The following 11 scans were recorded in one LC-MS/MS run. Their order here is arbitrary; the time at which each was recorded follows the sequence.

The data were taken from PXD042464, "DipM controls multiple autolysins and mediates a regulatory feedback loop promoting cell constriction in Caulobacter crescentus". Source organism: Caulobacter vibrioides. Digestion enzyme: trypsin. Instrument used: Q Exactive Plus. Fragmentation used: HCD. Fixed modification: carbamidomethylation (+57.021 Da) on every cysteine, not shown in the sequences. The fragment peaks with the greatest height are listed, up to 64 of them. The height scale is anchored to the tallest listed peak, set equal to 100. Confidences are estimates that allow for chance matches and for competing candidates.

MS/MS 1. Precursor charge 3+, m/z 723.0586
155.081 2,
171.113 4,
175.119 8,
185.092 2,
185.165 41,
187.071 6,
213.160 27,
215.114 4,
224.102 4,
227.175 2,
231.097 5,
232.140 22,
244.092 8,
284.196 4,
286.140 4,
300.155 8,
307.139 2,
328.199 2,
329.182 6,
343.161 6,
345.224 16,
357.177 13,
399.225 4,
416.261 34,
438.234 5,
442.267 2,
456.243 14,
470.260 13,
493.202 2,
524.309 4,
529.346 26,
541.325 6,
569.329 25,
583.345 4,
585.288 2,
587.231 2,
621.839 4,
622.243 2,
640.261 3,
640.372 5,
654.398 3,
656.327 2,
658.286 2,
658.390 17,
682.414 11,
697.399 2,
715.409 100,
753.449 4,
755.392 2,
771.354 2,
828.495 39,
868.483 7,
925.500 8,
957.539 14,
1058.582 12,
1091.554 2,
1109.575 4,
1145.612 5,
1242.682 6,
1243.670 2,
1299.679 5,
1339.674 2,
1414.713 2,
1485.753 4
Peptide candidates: {"IVAGDIIADGPSTELGELALGR": "near certain, 99%"}
Fragment matches: {"175.119": "y1", "232.140": "y2", "345.224": "y3", "416.261": "y4", "529.346": "y5", "658.390": "y6", "715.409": "y7", "828.495": "y8", "957.539": "y9", "1058.582": "y10", "1145.612": "y11", "621.839": "y12 2+", "1299.679": "y13", "1414.713": "y14", "1485.753": "y15", "213.160": "b2", "284.196": "b3", "456.243": "b5", "569.329": "b6", "682.414": "b7", "753.449": "b8", "868.483": "b9", "925.500": "b10", "1109.575": "b12", "1339.674": "b14", "215.114": "y2-NH3", "328.199": "y3-NH3", "640.372": "y6-H2O", "697.399": "y7-H2O", "438.234": "b5-H2O", "185.165": "a2", "155.081": "int(GP)", "171.113": "int(VA)", "185.092": "int(PS)", "187.071": "int(AD)", "227.175": "int(II)", "231.097": "int(TE)", "244.092": "int(AGD)", "286.140": "int(GDI)", "300.155": "int(IAD)", "343.161": "int(VAGD)", "357.177": "int(AGDI)", "399.225": "int(GDII)", "585.288": "int(PSTELG)"}
RT: 66.5 min

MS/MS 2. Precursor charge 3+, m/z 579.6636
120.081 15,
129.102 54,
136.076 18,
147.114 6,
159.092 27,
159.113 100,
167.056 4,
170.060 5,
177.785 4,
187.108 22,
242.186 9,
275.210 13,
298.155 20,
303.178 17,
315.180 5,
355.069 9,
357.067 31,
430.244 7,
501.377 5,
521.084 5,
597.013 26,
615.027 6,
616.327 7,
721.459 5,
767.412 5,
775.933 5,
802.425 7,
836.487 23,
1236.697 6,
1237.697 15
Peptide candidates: {"SVWKGPFVDGYLLKK": "near certain, 99%"}
Fragment matches: {"147.114": "y1", "275.210": "y2", "501.377": "y4", "721.459": "y6", "836.487": "y7", "1236.697": "y11", "775.933": "y13 2+", "187.108": "b2", "802.425": "b7", "129.102": "y1-H2O", "159.113": "a2", "242.186": "int(LK)", "315.180": "int(WK)", "430.244": "int(KGPF)", "120.081": "immonium F", "136.076": "immonium Y", "159.092": "immonium W"}
RT: 45.9 min

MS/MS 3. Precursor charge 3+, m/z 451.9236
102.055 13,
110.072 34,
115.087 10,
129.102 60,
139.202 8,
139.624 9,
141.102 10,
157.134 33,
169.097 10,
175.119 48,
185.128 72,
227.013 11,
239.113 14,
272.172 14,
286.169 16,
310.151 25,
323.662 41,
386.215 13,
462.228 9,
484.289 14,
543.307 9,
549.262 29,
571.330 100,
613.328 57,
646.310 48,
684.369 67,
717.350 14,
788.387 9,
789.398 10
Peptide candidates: {"DRLVEAVGKNPR": "near certain, 99%"}
Fragment matches: {"175.119": "y1", "272.172": "y2", "386.215": "y3", "571.330": "y5", "286.169": "y5 2+", "484.289": "b4", "613.328": "b5", "684.369": "b6", "102.055": "immonium E"}
RT: 14.1 min

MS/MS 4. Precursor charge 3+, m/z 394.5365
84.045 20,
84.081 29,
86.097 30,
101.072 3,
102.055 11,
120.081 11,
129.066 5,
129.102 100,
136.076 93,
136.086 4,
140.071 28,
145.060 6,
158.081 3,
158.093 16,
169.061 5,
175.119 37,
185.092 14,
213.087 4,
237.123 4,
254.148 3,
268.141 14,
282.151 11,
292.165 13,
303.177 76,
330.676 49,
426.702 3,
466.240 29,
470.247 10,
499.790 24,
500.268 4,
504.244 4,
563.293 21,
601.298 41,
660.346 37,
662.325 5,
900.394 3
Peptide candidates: {"ETYKPPYGAR": "near certain, 99%"}
Fragment matches: {"175.119": "y1", "303.177": "y3", "466.240": "y4", "563.293": "y5", "282.151": "y5 2+", "660.346": "y6", "330.676": "y6 2+", "504.244": "b9 2+", "158.093": "y1-NH3", "213.087": "b2-H2O", "601.298": "b5-H2O", "102.055": "a1", "101.072": "int(GA-CO)", "129.066": "int(GA)", "292.165": "int(YK)", "84.045": "immonium E-H2O", "84.081": "immonium K-NH3", "136.076": "immonium Y"}
RT: 14.8 min

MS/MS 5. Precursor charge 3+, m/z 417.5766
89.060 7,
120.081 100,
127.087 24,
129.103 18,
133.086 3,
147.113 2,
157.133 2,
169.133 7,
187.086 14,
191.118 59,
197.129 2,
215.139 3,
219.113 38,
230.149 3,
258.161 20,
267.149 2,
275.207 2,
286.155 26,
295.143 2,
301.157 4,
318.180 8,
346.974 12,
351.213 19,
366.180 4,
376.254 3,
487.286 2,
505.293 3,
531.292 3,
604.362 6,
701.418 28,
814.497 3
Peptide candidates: {"AFFALPVETKK": "near certain, 99%"}
Fragment matches: {"147.113": "y1", "275.207": "y2", "376.254": "y3", "505.293": "y4", "604.362": "y5", "701.418": "y6", "351.213": "y6 2+", "814.497": "y7", "219.113": "b2", "366.180": "b3", "129.103": "y1-H2O", "487.286": "y4-H2O", "191.118": "a2", "169.133": "int(PV-CO)", "197.129": "int(PV)", "230.149": "int(TK)", "267.149": "int(FF-CO)", "295.143": "int(FF)", "120.081": "immonium F"}
RT: 43.6 min

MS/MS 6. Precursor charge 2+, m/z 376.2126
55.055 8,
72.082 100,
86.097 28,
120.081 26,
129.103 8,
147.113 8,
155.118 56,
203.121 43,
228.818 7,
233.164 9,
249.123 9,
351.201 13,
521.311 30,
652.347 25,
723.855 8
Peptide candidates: {"VMGLGFK": "near certain, 99%"}
Fragment matches: {"147.113": "y1", "351.201": "y3", "521.311": "y5", "652.347": "y6", "129.103": "y1-H2O", "203.121": "a2", "72.082": "immonium V", "86.097": "immonium L/I", "120.081": "immonium F"}
RT: 34.7 min

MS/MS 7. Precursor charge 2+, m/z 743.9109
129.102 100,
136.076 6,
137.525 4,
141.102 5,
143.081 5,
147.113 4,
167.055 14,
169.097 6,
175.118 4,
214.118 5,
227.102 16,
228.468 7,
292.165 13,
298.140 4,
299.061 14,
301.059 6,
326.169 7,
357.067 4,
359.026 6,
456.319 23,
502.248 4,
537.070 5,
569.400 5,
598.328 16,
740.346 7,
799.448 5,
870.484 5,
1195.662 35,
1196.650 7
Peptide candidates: {"YKPEVADDIPVLK": "near certain, 99%"}
Fragment matches: {"147.113": "y1", "456.319": "y4", "569.400": "y5", "799.448": "y7", "870.484": "y8", "1195.662": "y11", "598.328": "y11 2+", "292.165": "b2", "129.102": "y1-H2O", "326.169": "int(PEV)", "136.076": "immonium Y"}
RT: 40.0 min

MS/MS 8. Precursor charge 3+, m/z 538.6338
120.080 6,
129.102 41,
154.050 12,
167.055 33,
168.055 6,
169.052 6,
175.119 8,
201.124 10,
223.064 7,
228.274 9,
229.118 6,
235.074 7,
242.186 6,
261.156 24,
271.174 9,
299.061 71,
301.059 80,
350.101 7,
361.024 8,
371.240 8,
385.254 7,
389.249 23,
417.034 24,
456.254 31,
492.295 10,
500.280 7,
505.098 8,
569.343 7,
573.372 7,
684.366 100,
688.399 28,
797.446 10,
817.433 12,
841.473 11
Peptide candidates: {"ARLDIDLEDAIKGGK": "near certain, 99%"}
Fragment matches: {"261.156": "y3", "389.249": "y4", "573.372": "y6", "688.399": "y7", "817.433": "y8", "456.254": "b4", "569.343": "b5", "684.366": "b6", "797.446": "b7", "129.102": "y1-H2O", "371.240": "y4-H2O"}
RT: 41.8 min

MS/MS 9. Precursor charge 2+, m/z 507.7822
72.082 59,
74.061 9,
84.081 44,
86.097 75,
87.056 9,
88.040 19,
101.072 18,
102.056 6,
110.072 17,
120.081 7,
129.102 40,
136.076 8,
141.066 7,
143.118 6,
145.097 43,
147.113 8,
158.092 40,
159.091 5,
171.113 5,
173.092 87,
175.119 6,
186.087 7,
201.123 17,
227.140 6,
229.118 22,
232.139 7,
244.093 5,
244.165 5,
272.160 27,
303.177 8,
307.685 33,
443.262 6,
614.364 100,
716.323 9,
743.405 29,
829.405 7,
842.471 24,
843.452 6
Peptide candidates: {"TAVEPTLAGR": "near certain, 99%"}
Fragment matches: {"175.119": "y1", "232.139": "y2", "303.177": "y3", "614.364": "y6", "307.685": "y6 2+", "743.405": "y7", "842.471": "y8", "173.092": "b2", "272.160": "b3", "158.092": "y1-NH3", "74.061": "a1", "145.097": "a2", "244.165": "a3", "143.118": "int(AV-CO)", "171.113": "int(AV)", "201.123": "int(VE-CO)", "229.118": "int(VE)", "72.082": "immonium V", "86.097": "immonium L/I", "102.056": "immonium E"}
RT: 20.4 min

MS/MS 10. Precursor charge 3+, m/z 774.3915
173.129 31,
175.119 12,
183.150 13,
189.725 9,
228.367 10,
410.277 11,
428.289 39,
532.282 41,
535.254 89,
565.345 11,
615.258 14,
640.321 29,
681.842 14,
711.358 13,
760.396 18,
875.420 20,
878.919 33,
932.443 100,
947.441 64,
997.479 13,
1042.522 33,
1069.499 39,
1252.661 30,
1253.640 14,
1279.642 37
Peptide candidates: {"SLKVHGYDAAPIHGDLDQTQR": "near certain, 99%"}
Fragment matches: {"175.119": "y1", "532.282": "y4", "760.396": "y6", "875.420": "y7", "932.443": "y8", "1069.499": "y9", "535.254": "y9 2+", "1279.642": "y11", "640.321": "y11 2+", "711.358": "y13 2+", "878.919": "y16 2+", "947.441": "y17 2+", "428.289": "b4", "565.345": "b5", "1042.522": "b10", "1252.661": "b12", "410.277": "b4-H2O", "173.129": "a2"}
RT: 23.9 min

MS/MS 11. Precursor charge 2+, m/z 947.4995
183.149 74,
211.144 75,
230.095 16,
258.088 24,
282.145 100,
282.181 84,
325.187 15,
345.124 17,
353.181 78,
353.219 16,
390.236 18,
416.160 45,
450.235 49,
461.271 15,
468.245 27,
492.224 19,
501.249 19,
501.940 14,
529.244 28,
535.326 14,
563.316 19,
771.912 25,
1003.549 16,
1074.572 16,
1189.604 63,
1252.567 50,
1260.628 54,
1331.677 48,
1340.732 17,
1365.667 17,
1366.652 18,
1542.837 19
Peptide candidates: {"(pyro)-QVAAPLAADATEAQIAAATK": "near certain, 99%"}
Fragment matches: {"390.236": "y4", "461.271": "y5", "1003.549": "y10", "1074.572": "y11", "1189.604": "y12", "1260.628": "y13", "1331.677": "y14", "282.145": "b3", "353.181": "b4", "450.235": "b5", "563.316": "b6", "325.187": "a4", "535.326": "a6", "183.149": "int(PL-CO)", "211.144": "int(PL)", "282.181": "int(APL)", "353.219": "int(AAPL)", "468.245": "int(PLAAD)"}
RT: 57.1 min